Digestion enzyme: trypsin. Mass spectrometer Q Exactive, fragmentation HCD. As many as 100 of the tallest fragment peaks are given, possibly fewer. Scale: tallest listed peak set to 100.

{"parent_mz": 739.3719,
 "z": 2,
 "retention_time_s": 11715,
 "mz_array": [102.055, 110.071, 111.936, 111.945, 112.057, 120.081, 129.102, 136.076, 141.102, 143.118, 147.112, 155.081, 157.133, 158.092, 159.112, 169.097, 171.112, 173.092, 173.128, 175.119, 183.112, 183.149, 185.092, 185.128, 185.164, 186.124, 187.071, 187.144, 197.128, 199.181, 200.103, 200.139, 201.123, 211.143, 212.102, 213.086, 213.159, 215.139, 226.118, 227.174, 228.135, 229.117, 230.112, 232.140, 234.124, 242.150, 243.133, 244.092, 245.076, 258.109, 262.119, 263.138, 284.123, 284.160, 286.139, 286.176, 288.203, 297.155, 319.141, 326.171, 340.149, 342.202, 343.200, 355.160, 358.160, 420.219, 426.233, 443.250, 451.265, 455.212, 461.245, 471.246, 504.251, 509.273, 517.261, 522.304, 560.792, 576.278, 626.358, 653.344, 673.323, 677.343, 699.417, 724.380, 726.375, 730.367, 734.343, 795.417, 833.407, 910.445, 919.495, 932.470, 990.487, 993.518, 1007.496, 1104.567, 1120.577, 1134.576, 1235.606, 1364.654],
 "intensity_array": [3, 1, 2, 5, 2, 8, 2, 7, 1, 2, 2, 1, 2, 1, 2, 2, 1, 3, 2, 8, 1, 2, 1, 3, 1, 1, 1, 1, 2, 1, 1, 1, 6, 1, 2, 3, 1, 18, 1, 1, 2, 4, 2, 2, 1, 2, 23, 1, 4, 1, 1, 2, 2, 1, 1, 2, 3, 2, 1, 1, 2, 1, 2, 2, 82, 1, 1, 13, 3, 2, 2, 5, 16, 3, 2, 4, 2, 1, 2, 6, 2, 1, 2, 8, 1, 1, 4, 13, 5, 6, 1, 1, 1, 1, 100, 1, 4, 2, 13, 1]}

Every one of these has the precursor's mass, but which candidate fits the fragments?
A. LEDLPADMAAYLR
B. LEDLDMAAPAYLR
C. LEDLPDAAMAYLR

Answer: C (LEDLPDAAMAYLR).

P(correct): 99%
Fragment matches: y1 = 175.119 | y2 = 288.203 | y3 = 451.265 | y4 = 522.304 | y5 = 653.344 | y6 = 724.380 | y7 = 795.417 | y8 = 910.445 | y9 = 1007.496 | y9²⁺ = 504.251 | y10 = 1120.577 | y10²⁺ = 560.792 | y11 = 1235.606 | y12 = 1364.654 | b2 = 243.133 | b3 = 358.160 | b4 = 471.246 | y1-NH3 = 158.092 | b3-H2O = 340.149 | a2 = 215.139 | a4 = 443.250 | p-H2O²⁺ = 730.367 | int(LP-CO) = 183.149 | int(PD-CO) = 185.092 | int(DA) = 187.071 | int(DL-CO) = 201.123 | int(LP) = 211.143 | int(PD) = 213.086 | int(DL) = 229.117 | int(ED) = 245.076 | int(DAA) = 258.109 | int(PDA) = 284.123 | int(DLP) = 326.171 | int(PDAA) = 355.160 | int(EDLP) = 455.212 | imm(E) = 102.055 | imm(Y) = 136.076